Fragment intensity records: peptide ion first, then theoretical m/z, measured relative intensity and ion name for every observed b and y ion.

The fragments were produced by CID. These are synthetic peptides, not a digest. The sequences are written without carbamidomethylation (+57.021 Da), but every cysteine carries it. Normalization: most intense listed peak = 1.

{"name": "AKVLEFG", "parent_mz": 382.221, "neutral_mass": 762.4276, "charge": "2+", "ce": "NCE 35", "peaks": [[200.139,0.300,"b2"],[223.108,0.520,"y2"],[299.208,0.080,"b3"],[344.705,0.270,"b6++"],[346.703,0.020,"y6++"],[352.150,0.670,"y3"],[412.292,1.000,"b4"],[465.234,0.130,"y4"],[541.334,0.620,"b5"],[564.303,0.530,"y5"],[688.403,0.250,"b6"],[692.398,0.020,"y6"]]}

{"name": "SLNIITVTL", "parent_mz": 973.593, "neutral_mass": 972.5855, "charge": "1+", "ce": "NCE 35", "peaks": [[428.250,0.065,"b4"],[541.334,0.196,"b5"],[642.382,0.130,"b6"],[741.451,1.000,"b7"],[842.498,0.500,"b8"]]}

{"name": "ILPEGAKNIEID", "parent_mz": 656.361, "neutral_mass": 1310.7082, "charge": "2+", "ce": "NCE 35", "peaks": [[227.175,0.020,"b2"],[247.129,0.030,"y2"],[468.779,0.010,"b9++"],[533.301,0.200,"b10++"],[543.277,1.000,"y10++"],[581.329,0.080,"b6"],[589.843,0.390,"b11++"],[599.819,0.030,"y11++"],[603.298,0.010,"y5"],[731.393,0.020,"y6"],[859.452,0.030,"y8"],[936.551,0.050,"b9"],[1065.594,0.160,"b10"],[1085.547,0.100,"y10"]]}

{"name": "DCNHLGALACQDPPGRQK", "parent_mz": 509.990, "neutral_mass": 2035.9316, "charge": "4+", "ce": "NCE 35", "peaks": [[244.651,0.020,"y4++"],[276.065,0.040,"b2"],[293.177,0.020,"y5++"],[320.629,0.020,"b5++"],[341.703,1.000,"y6++"],[362.510,0.060,"y9+++"],[384.658,0.050,"b7++"],[386.189,0.060,"y10+++"],[390.108,0.030,"b3"],[399.217,0.100,"y7++"],[423.884,0.110,"y11+++"],[441.200,0.120,"b8++"],[447.563,0.020,"y12+++"],[463.246,0.080,"y8++"],[466.570,0.020,"y13+++"],[476.719,0.200,"b9++"],[488.294,0.020,"y4"],[527.167,0.050,"b4"],[543.261,0.510,"y9++"],[549.951,0.010,"y15+++"],[556.734,0.030,"b10++"],[578.780,0.280,"y10++"],[585.347,0.050,"y5"],[588.263,0.410,"b16+++"],[620.763,0.020,"b11++"],[630.949,0.010,"b17+++"],[635.322,0.120,"y11++"],[640.251,0.020,"b5"],[641.309,0.050,"y17+++"],[670.841,0.060,"y12++"],[678.277,0.260,"b12++"],[682.399,0.160,"y6"],[697.272,0.020,"b6"],[699.351,0.140,"y13++"],[768.309,0.100,"b7"],[824.423,0.020,"y15++"],[881.393,0.080,"b8"],[952.431,0.050,"b9"]]}

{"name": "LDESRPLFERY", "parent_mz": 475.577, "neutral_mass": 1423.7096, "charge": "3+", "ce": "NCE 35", "peaks": [[229.118,0.110,"b2"],[358.161,0.010,"b3"],[406.219,0.020,"b7++"],[412.719,0.030,"y6++"],[467.225,0.010,"y3"],[490.769,0.030,"y7++"],[534.285,0.120,"y8++"],[598.807,1.000,"y9++"],[601.294,0.010,"b5"],[614.293,0.020,"y4"],[656.320,0.350,"y10++"]]}